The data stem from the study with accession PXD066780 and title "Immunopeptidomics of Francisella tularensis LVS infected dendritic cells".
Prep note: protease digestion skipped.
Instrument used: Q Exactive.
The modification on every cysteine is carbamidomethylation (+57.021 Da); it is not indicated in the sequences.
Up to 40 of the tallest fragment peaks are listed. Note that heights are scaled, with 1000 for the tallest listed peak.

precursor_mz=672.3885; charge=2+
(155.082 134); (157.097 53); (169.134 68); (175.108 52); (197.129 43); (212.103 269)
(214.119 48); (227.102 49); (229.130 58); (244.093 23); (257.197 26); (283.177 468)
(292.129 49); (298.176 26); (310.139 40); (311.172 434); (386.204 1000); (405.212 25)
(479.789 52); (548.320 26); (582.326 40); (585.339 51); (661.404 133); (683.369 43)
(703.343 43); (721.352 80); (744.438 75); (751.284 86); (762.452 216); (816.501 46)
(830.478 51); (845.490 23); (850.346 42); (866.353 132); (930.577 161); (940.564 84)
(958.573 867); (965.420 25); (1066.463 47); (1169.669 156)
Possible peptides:
1) KKAGYITPVPGGVG - 0.90
PTMs: none
Share of listed intensity explained: 77%
Bond coverage: 6 of 13
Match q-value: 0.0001
From protein: Bifunctional methylenetetrahydrofolate dehydrogenase/cyclohydrolase, mitochondrial (Mthfd2, P18155)
Location: 300-313
Neutral mass: 1342.762 Da
Fragment assignments: internal-PG (155.082); y2-H2O (157.097); internal-PV-CO (169.134); y2 (175.108); internal-PV (197.129); internal-PGG (212.103); y3-H2O (214.119); b2 (257.197); internal-AGY (292.129); internal-TPV (298.176); internal-VPGG (311.172); y5 (386.204); internal-AGYI (405.212); b9^2 (479.789); b5 (548.320); y7 (582.326); b12^2 (585.339); b6 (661.404); y8 (683.369); b7-H2O (744.438); b7 (762.452); a9 (930.577); b9-H2O (940.564); b9 (958.573); b12 (1169.669)